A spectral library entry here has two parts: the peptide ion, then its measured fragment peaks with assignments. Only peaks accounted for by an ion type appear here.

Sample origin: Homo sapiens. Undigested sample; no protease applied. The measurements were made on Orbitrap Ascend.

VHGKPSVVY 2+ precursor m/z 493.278
110.071/264 = Imm-H,
136.076/187 = Imm-Y,
182.082/267 = y(1),
209.140/120 = a(2),
237.135/585 = b(2),
281.150/222 = y(2),
393.735/146 = b(8)-H2O^2+,
422.251/64 = b(4),
564.303/139 = y(5),
588.327/57 = b(6)-H2O,
606.336/117 = b(6),
677.409/623 = a(7),
687.395/432 = b(7)-H2O,
705.406/669 = b(7),
749.421/662 = y(7),
776.479/1000 = a(8),
804.476/509 = b(8),
886.479/853 = y(8)
Assignment confidence: 0.99